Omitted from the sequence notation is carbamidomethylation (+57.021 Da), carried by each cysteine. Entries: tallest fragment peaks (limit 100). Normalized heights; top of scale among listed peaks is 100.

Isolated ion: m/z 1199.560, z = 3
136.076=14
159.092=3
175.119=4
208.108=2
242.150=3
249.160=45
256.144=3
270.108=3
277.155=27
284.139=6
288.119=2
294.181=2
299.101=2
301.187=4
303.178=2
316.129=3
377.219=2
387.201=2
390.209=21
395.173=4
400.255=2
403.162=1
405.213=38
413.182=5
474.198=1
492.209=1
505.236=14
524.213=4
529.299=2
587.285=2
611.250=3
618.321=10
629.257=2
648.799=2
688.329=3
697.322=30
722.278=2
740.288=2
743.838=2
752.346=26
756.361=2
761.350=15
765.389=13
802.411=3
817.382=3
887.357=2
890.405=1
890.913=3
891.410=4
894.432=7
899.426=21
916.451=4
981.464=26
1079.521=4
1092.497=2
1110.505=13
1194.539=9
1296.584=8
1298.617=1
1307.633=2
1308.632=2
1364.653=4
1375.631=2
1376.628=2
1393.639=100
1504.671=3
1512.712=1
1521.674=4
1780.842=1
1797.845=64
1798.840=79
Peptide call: GM[+15.9949]SHEEDQLIPNLYRYIQPWESEFIDSQR 0.90
PTMs: oxidation on M2; Elemental formula: C159H234N42O52S; Calculated mass: 3595.6678 Da; Matched intensity: 88%; Neutral mass: 3595.658 Da
Interpreted peaks:
| m/z | ion |
|---|---|
| 175.12 | y1 |
| 303.18 | y2 |
| 390.21 | y3 |
| 505.24 | y4 |
| 618.32 | y5 |
| 765.39 | y6 |
| 894.43 | y7 |
| 981.46 | y8 |
| 1110.51 | y9 |
| 1296.58 | y10 |
| 648.80 | y10 2+ |
| 1393.64 | y11 |
| 697.32 | y11 2+ |
| 761.35 | y12 2+ |
| 1797.85 | y14 |
| 899.43 | y14 2+ |
| 1092.50 | y9-H2O |
| 1375.63 | y11-H2O |
| 1504.67 | y12-NH3 |
| 752.35 | y12-H2O 2+ |
| 890.91 | y14-NH3 2+ |
| 891.41 | b15-H2O 2+ |
| 1798.84 | parent 2+ |
| 242.15 | internal-QL |
| 249.16 | internal-LY-CO |
| 256.14 | internal-PW-CO |
| 277.16 | internal-LY |
| 284.14 | internal-PW |
| 316.13 | internal-WE |
| 395.17 | internal-PWE-H2O |
| 403.16 | internal-WES |
| 405.21 | internal-YIQ |
| 413.18 | internal-PWE |
| 629.26 | internal-PWESE |
| 136.08 | immonium Y |
| 159.09 | immonium W |
| 1376.63 | y11-H2O isotope |

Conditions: The analysed material came from Homo sapiens. The peptide ions were fragmented by HCD.